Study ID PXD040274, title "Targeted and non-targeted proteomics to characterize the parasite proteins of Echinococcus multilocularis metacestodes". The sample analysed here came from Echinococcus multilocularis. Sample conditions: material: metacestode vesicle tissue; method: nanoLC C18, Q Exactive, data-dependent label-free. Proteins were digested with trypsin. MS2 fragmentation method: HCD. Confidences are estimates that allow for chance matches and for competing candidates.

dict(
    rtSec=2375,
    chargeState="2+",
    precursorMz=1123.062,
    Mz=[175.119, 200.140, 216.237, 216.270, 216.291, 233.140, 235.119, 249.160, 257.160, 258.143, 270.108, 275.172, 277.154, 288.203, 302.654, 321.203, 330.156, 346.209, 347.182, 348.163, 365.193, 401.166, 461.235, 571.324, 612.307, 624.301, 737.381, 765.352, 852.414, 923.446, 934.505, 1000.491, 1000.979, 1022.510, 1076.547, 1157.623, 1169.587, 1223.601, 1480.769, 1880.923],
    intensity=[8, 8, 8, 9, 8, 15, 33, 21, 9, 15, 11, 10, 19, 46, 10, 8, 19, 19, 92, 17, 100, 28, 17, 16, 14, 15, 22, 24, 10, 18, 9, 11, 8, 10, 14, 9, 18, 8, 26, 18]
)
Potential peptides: {"NLHPTSDPTIFVADLYDAQK": "99%"}
Mods: none
Elemental formula: C101H153N25O33
Explained intensity: 77%
Backbone bonds with an ion: 11 of 19
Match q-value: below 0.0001
Measured neutral mass: 2244.109 Da
Stretches of unproven order: N1-H3, P4-D7, P8-I10, Q19-K20
Peak labels: 365.193 [b3], 347.182 [b3-H2O], 235.119 [int(HP)], 401.166 [int(PTSD)], 1480.769 [y13], 765.352 [b7], 737.381 [y6], 249.160 [int(LY-CO)], 346.209 [y3], 277.154 [int(LY)], 1169.587 [y10], 923.446 [y8], 1880.923 [y17], 348.163 [b3-NH3], 461.235 [y4], 258.143 [y2-NH3], 624.301 [y5], 612.307 [b11^2], 1076.547 [b10], 1000.491 [y18-H2O^2], 852.414 [y7], 1022.510 [y9], 275.172 [y2], 257.160 [y2-H2O], 1223.601 [b11], 200.140 [a2], 1000.979 [y18-NH3^2]